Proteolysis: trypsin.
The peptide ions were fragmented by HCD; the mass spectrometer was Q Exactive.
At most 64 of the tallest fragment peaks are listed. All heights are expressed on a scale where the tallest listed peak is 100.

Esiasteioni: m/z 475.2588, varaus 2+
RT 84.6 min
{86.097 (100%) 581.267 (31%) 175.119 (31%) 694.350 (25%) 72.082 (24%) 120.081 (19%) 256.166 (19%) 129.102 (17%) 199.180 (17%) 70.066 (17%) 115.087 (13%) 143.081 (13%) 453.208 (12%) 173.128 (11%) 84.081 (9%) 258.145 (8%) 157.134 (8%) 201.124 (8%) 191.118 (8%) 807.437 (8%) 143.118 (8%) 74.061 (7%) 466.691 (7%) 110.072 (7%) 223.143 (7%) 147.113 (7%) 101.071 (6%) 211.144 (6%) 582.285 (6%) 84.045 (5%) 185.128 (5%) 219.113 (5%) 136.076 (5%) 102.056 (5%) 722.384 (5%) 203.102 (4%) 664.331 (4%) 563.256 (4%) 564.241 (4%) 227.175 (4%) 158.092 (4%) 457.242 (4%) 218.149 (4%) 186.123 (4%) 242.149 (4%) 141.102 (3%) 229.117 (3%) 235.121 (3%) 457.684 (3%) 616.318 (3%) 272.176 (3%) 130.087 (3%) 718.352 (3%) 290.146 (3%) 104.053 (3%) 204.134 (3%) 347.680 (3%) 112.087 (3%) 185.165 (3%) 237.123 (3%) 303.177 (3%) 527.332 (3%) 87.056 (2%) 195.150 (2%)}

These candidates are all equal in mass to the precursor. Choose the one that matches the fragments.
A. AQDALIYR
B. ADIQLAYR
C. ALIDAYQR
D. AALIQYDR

The answer is AALIQYDR, option D.

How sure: 99%
Ions assigned:
ion	m/z
immonium Q-NH3	84.05
immonium L/I	86.10
immonium Q	101.07
immonium R-NH3	112.09
a2	115.09
immonium Y	136.08
b2	143.08
int. AL-CO	157.13
y1-NH3	158.09
y1	175.12
int. AL	185.13
int. LI-CO	199.18
int. LI	227.18
int. IQ	242.15
b3	256.17
y2	290.15
y5 2+	347.68
y3	453.21
y4-H2O	563.26
y4-NH3	564.24
y4	581.27
y5	694.35
y6	807.44